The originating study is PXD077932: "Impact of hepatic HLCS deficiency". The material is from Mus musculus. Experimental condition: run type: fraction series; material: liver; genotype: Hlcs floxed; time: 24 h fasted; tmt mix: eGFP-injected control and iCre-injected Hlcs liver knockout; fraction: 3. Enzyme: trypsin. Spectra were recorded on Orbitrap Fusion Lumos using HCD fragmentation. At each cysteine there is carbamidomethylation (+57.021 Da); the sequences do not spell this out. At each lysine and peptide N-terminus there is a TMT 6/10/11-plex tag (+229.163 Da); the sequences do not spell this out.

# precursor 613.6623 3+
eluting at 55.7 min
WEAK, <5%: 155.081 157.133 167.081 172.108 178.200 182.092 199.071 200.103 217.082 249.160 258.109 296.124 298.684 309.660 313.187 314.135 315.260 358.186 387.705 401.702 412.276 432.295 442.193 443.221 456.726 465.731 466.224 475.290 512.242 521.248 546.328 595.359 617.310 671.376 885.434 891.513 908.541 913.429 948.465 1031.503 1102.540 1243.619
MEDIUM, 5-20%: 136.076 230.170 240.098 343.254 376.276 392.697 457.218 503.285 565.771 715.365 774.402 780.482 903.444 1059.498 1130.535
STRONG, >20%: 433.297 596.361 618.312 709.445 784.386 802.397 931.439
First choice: LCDPSEQALYGK
Estimated confidence: 99%
Formula: C75[13C]8H133N17[15N]2O25S; Calculated mass: 1837.9650 Da; From protein: Mitochondrial amidoxime-reducing component 1 (Mtarc1, Q9CW42); Position in protein: 302-313; Protein's organism: Mus musculus; Order not shown by the fragments: none
Annotation:
136.076: Y immonium
172.108: internal-QA-CO
199.071: internal-SE-H2O
200.103: internal-QA
217.082: internal-SE
230.170: cleaved tag
240.098: internal-EQ-H2O
258.109: internal-EQ
296.124: internal-PSE-H2O
298.684: y(3)(2+)
313.187: internal-QAL
314.135: internal-PSE
315.260: a(1)
343.254: b(1)
376.276: y(1)
433.297: y(2)
442.193: internal-PSEQ
475.290: a(2)
503.285: b(2)
596.361: y(3)
618.312: b(3)
709.445: y(4)
715.365: b(4)
774.402: a(5)
780.482: y(5)
784.386: b(5)-H2O
802.397: b(5)
891.513: y(6)-NH3
903.444: a(6)
908.541: y(6)
913.429: b(6)-H2O
931.439: b(6)
1031.503: a(7)
1059.498: b(7)
1102.540: a(8)
1130.535: b(8)
1243.619: b(9)